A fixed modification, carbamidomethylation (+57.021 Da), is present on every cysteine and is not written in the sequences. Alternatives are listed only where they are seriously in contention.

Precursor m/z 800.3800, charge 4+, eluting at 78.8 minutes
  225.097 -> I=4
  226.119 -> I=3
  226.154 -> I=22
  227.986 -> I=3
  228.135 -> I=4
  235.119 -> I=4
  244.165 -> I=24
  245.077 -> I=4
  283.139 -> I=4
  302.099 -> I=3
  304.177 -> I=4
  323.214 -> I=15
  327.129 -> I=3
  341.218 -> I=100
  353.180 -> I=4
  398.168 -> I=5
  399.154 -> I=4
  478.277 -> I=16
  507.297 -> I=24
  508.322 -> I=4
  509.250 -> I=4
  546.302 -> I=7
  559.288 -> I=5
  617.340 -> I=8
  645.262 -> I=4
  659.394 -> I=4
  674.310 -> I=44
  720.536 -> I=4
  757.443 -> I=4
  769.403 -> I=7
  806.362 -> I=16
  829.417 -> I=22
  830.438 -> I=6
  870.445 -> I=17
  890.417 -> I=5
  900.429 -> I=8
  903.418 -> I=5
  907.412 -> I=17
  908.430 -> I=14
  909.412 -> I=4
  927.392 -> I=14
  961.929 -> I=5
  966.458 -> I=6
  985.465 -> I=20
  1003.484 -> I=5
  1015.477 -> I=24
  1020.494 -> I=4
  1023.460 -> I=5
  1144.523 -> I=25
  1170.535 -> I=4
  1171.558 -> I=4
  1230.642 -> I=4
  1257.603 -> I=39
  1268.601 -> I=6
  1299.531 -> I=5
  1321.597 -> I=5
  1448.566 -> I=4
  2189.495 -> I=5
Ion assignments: 226.154 -> y2-H2O, 235.119 -> int. HP, 244.165 -> y2, 245.077 -> int. DE, 302.099 -> int. DAD, 304.177 -> b2, 341.218 -> y3, 478.277 -> y4, 546.302 -> b4, 559.288 -> int. PKGEF, 617.340 -> b5, 674.310 -> int. PKGEFD, 769.403 -> y6, 829.417 -> b7, 870.445 -> y7, 985.465 -> y8, 1015.477 -> b9, 1144.523 -> b10, 1257.603 -> b11, 1268.601 -> y11
Possible peptides: {"FRLEAPDADELPKGEFDPGQ[Deamidated]DTYQHPPK": "95%"}
Chemical formula: C143H208N36O48
Monoisotopic mass: 3197.4942 Da
Matched intensity: 62%
Bond coverage: 14 of 27
Observed mass: 3197.491 Da

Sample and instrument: Sample source (organism): Homo sapiens. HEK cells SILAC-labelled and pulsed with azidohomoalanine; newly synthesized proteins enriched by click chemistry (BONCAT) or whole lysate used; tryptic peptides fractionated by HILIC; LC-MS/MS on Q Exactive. Sample conditions: material: cultured cells; fraction: HILIC fraction 13. The sample was digested using trypsin. Fragmentation method: HCD.